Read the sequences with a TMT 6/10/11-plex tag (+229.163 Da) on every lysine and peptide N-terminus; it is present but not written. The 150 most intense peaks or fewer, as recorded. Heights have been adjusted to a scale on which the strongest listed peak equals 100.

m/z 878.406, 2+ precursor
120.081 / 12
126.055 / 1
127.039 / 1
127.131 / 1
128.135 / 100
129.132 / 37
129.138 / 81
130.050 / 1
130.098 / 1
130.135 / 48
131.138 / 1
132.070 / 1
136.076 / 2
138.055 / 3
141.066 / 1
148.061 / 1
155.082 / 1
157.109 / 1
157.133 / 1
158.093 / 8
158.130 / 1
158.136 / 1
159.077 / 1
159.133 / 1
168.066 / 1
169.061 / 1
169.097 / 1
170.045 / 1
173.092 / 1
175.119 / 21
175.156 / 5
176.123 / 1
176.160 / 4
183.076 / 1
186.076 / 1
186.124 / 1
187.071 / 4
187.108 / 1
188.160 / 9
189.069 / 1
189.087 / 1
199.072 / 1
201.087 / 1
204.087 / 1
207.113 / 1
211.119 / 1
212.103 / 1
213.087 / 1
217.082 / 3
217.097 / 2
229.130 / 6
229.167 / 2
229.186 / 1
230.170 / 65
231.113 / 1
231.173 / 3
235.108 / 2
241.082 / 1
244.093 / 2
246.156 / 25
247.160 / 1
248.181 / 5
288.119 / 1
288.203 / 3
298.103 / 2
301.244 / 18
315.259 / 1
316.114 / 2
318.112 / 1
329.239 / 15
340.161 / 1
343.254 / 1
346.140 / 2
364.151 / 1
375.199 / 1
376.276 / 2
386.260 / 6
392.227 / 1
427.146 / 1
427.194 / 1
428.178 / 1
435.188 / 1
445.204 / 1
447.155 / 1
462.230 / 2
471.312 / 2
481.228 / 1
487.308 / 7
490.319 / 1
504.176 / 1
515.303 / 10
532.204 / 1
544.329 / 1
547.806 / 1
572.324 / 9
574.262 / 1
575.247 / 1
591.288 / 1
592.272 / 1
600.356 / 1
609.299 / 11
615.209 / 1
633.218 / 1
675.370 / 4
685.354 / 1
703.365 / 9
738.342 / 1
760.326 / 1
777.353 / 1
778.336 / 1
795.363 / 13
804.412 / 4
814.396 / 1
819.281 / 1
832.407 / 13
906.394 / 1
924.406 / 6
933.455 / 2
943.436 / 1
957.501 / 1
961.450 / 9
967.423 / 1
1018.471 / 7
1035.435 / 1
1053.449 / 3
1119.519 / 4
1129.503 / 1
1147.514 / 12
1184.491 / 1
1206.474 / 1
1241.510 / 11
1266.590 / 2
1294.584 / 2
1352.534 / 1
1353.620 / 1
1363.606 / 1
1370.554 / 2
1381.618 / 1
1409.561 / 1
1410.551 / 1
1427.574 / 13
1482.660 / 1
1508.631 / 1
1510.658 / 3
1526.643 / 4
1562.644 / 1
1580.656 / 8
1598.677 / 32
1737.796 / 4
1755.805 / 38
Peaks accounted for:
- 175.119: y_1
- 246.156: y_2
- 375.199: y_3
- 1184.491: y_10
- 1241.510: y_11
- 1370.554: y_12
- 1427.574: y_13
- 329.239: b_1
- 386.260: b_2
- 515.303: b_3
- 572.324: b_4
- 1381.618: b_11
- 1510.658: b_12
- 157.109: y_1-18
- 158.093: y_1-17
- 229.130: y_2-17
- 1352.534: y_12-18
- 1409.561: y_13-18
- 1363.606: b_11-18
- 301.244: a_1
- 487.308: a_3
- 544.329: a_4
- 1353.620: a_11
- 1482.660: a_12
- 1755.805: precursor
- 244.093: GEG internal
- 298.103: EEG-18 internal
- 316.114: EEG internal
- 120.081: immonium F
- 230.170: tag ion
- 127.131: reporter
- 128.135: reporter
- 129.132: reporter
- 129.138: reporter
- 130.135: reporter
- 131.138: reporter
- 176.123: y_1+i
- 231.173: tag ion+i
- 247.160: y_2+i
Peptide: VGEGM(ox)EEGEFAEAR, probability 99%
Molecular formula: C70[13C]4H115N18[15N]O28S
Explained intensity: 68%
Order taken from the database: M5-A11

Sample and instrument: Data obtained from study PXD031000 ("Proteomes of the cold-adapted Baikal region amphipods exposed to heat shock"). Sample conditions: organism: Eulimnogammarus verrucosus; material: whole body; mixed conditions: heat shock (24.6 °C, 24 h), control 6 °C before and after exposition, pooled reference. The peptides come from proteins digested with trypsin. Instrument used: Q Exactive. Fragment m/z values are singly charged equivalents where a charge could be assigned, and as recorded otherwise.